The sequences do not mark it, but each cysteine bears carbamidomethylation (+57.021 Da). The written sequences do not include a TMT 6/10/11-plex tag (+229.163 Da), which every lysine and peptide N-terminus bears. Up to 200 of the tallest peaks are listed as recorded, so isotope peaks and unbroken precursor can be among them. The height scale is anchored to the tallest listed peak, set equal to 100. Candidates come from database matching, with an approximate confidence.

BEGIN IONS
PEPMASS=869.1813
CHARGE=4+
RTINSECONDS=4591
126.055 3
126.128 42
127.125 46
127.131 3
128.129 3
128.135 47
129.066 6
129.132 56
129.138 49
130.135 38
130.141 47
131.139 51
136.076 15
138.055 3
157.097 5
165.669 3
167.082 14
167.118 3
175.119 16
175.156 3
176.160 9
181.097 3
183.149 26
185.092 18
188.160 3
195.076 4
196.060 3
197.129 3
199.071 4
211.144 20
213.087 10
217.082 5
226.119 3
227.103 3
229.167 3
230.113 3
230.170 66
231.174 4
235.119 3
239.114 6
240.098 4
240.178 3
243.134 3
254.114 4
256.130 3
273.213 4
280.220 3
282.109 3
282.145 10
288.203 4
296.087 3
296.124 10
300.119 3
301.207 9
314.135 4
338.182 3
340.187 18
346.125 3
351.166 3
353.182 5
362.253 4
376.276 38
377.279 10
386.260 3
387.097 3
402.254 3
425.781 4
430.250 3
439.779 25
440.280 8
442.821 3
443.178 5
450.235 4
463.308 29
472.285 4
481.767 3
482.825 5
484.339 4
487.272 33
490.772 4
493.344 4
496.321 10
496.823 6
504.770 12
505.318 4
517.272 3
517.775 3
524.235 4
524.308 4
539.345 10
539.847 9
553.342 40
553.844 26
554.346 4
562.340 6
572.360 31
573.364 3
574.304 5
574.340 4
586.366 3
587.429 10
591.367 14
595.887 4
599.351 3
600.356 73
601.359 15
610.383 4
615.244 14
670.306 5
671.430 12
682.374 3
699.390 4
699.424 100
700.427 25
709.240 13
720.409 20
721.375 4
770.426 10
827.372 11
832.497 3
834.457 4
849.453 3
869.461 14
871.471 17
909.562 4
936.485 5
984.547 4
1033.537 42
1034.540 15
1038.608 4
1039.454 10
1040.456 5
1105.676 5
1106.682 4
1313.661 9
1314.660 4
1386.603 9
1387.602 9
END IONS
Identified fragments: reporter at 126.128, reporter at 127.125, reporter at 127.131, reporter at 128.129, reporter at 128.135, reporter at 129.132, reporter at 129.138, reporter at 130.135, reporter at 130.141, reporter at 131.139, intact tag at 230.170, intact tag M+1 at 231.174, a1 at 273.213, internal-PPS at 282.145, internal-PSE-H2O at 296.124, b1 at 301.207, internal-PSE at 314.135, internal-PLE at 340.187, internal-SEE at 346.125, y1 at 376.276, y1 M+1 at 377.279, a2 at 402.254, b2 at 430.250, internal-PSEE at 443.178, y2 at 463.308, b3 at 487.272, y7^2 at 517.272, y7^2 M+1 at 517.775, a4 at 572.360, a4 M+1 at 573.364, y3-NH3 at 574.340, y3 at 591.367, b4 at 600.356, b4 M+1 at 601.359, internal-PLECD at 615.244, a5 at 671.430, b5 at 699.424, b5 M+1 at 700.427, y4 at 720.409, y5 at 849.453, b7 at 909.562, y6 at 936.485, y7 at 1033.537, y7 M+1 at 1034.540, b8 at 1038.608, b10 at 1313.661, b10 M+1 at 1314.660
Proposed peptide: AEGLVPLECDPPSSVSDTTQQPSEEQSK, 99%
PTMs: only the fixed ones
Mass error: +1.1 ppm
Share of listed intensity explained: 63%
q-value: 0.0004
Residues the ladder does not order: P6-L7, C9-D10, P11-Q21

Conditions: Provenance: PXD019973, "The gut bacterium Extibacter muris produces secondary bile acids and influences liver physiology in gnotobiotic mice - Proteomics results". The analysed material came from Mus musculus. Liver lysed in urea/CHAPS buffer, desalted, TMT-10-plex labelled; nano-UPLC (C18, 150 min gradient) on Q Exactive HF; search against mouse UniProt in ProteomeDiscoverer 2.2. Conditions of this sample: material: liver. Enzyme: trypsin. The instrument used was Q Exactive HF.